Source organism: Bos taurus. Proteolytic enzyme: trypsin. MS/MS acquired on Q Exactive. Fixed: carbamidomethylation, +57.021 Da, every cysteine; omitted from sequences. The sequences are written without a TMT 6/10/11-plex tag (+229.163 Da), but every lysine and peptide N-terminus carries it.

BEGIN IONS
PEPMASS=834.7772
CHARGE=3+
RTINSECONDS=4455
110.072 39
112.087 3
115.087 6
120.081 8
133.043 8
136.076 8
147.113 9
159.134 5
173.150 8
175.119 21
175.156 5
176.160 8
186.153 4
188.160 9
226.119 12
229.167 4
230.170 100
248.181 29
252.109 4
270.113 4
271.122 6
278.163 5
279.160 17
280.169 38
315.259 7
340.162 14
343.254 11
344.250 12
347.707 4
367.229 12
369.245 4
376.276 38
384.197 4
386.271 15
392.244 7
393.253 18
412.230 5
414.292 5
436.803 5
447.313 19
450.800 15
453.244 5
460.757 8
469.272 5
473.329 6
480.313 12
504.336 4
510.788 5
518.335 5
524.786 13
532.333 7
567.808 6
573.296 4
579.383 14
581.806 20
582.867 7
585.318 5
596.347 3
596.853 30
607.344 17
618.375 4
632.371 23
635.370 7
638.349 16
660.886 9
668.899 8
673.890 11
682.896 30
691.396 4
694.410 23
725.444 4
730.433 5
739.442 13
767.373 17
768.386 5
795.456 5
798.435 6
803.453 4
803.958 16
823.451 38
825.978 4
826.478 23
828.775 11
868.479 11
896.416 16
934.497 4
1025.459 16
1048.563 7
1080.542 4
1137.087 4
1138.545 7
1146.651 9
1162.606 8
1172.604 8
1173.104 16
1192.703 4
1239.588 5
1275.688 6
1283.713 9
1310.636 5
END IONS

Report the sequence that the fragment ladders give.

At charge 3+, a precursor m/z of 834.7772 gives a neutral mass of 2501.310 Da.

y series from the C-terminal end, starting value H2O + H+ (19.018):
y1 376.276: +357.258 = K(+229.16)
y2 447.313: +71.037 = A
y3 607.344: +160.031 = C(+57.02)
y4 767.373: +160.029 = C(+57.02)
y5 896.416: +129.043 = E
y6 1025.459: +129.043 = E
y7 1138.545: +113.086 = L/I
y8 1239.588: +101.043 = T
y9 1310.636: +71.048 = A
Subtracting the last y ion from MH+: 1191.68 = a gap of unknown composition

b series, N-terminal end first, starting from the mass of a proton (1.007):
b1 343.254: +342.247 = L/I with the terminal +229.16
b2 414.292: +71.038 = A
b? 1192.703: +778.411 = a gap of unknown composition

From these steps alone: LA[778.411]ATLEECCAK. L is written for L/I.

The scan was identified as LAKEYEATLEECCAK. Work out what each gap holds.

- K(tmt)EYE: calculated 778.406, observed 778.411
Total: 2501.311 Da calculated, 2501.310 Da from the precursor.

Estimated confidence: 99%
Ions assigned: 376.276 y1+ | 447.313 y2+ | 607.344 y3+ | 767.373 y4+ | 896.416 y5+ | 1025.459 y6+ | 1138.545 y7+ | 1239.588 y8+ | 1310.636 y9+ | 1080.542 y14++ | 343.254 b1+ | 414.292 b2+ | 450.800 b4++ | 532.333 b5++ | 1192.703 b6+ | 596.853 b6++ | 632.371 b7++ | 682.896 b8++ | 739.442 b9++ | 803.958 b10++ | 868.479 b11++ | 673.890 b8-H2O++ | 730.433 b9-H2O++ | 315.259 a1+ | 828.775 parent-H2O+++ | 133.043 imm. C(cam) | 136.076 imm. Y | 230.170 intact tag